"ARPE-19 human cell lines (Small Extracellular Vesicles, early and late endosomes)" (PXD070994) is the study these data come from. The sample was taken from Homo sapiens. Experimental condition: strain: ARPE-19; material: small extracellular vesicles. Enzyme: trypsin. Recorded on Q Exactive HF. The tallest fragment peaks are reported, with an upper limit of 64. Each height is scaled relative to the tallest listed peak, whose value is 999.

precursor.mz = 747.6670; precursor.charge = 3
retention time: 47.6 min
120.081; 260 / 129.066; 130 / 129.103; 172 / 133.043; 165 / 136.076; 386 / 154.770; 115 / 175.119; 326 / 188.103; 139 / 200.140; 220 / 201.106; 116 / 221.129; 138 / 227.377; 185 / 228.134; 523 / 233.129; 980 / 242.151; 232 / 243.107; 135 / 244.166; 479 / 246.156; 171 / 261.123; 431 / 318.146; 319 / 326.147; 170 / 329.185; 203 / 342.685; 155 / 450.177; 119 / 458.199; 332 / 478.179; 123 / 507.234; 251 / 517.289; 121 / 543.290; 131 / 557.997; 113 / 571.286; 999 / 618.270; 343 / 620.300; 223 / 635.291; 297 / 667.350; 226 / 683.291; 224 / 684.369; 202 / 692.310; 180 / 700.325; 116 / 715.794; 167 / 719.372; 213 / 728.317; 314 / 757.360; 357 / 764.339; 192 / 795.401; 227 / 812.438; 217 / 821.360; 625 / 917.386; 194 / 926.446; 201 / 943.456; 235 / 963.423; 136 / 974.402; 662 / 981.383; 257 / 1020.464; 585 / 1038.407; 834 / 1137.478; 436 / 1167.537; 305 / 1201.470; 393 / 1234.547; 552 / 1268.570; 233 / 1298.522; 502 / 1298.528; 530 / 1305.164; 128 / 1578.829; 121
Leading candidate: NTQNLLQMPYGC(cam)GEQNM(ox)AR - 0.99
Modified residues: carbamidomethylation on C12 and oxidation on M17; Formula: C90H145N29O32S3; Monoisotopic mass: 2239.9773 Da; Matched intensity: 63%; Cleavages seen: 14 of 18; Source protein: Alpha-2-macroglobulin (A2M, Q7SIH1); Protein positions: 998-1016; Neutral mass: 2239.979 Da; Order not shown by the fragments: N1-N4, N16-M17
Peak annotations:
133.043,Imm-C(cam)
136.076,Imm-Y
175.119,y1
188.103,a2
200.140,int(NL-CO)
228.134,int(NL)
233.129,int(PY-CO)
242.151,int(LQ)
243.107,int(QN)
246.156,y2
261.123,int(PY)
318.146,y5²⁺
326.147,b3-H2O
458.199,b4
478.179,int(PYGC(cam))
507.234,y4
543.290,a5
571.286,b5
618.270,y5-NH3
635.291,y5
667.350,b6-NH3
684.369,b6
757.360,y7-CH4SO
764.339,y6
795.401,b7-NH3
812.438,b7
821.360,y7
917.386,y8-CH4SO
926.446,b8-NH3
943.456,b8
981.383,y8
1038.407,y9
1137.478,y10-CH4SO
1201.470,y10
1298.528,y11